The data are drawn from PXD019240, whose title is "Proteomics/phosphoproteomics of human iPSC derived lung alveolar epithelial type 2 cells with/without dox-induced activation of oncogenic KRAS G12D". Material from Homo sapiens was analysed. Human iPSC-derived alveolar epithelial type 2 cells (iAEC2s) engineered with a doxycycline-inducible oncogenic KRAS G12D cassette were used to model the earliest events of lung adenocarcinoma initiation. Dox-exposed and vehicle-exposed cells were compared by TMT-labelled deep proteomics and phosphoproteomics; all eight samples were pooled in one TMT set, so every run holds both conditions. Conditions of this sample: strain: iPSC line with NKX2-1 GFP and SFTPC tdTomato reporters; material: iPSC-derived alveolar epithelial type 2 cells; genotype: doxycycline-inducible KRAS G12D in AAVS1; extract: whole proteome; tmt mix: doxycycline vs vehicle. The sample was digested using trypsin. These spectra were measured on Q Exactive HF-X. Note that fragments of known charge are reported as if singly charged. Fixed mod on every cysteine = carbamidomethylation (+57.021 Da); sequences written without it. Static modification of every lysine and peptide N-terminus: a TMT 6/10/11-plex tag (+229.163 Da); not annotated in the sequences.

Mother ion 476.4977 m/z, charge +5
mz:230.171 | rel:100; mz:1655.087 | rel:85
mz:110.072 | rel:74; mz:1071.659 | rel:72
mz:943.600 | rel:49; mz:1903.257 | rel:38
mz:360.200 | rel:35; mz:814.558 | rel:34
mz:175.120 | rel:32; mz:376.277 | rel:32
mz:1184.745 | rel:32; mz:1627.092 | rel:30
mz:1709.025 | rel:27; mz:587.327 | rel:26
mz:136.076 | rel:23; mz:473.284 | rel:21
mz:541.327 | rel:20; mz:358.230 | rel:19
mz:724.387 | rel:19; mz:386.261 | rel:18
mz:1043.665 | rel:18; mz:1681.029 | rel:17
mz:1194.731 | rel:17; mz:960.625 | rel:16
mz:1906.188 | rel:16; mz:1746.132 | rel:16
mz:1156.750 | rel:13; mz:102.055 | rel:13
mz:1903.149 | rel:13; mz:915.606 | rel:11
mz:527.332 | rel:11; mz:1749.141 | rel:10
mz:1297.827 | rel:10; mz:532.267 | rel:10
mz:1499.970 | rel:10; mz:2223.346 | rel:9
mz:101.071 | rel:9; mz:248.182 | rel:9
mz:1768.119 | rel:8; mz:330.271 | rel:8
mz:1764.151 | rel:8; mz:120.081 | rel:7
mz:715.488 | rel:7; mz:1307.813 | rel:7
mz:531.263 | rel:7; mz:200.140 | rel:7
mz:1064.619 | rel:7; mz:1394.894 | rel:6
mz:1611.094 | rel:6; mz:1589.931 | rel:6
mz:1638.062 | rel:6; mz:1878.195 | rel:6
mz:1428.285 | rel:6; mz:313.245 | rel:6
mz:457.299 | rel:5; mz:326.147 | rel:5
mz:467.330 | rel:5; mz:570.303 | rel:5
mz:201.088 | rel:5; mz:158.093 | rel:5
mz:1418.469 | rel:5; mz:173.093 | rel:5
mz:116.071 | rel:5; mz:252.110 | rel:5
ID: QVKEQLIKHNIGQR
Confidence in the match: 50%
Competing matches: QVKEQLLKHNIGQR 50%
Measured neutral mass: 2377.452 Da
Ion assignments (best match): 175.120 (y1); 360.200 (y3); 473.284 (y4); 587.327 (y5); 724.387 (y6); 541.327 (y7^2); 1194.731 (y8); 1307.813 (y9); 358.230 (b1); 457.299 (b2); 814.558 (b3); 943.600 (b4); 1071.659 (b5); 1184.745 (b6); 1297.827 (b7); 1655.087 (b8); 1906.188 (b10); 158.093 (y1-NH3); 570.303 (y5-NH3); 1064.619 (y7-NH3); 527.332 (b5-H2O^2); 1638.062 (b8-NH3); 915.606 (a4); 1043.665 (a5); 1156.750 (a6); 1627.092 (a8); 1878.195 (a10); 252.110 (int. HN); 101.071 (imm. Q); 102.055 (imm. E); 110.072 (imm. H); 230.171 (tag ion)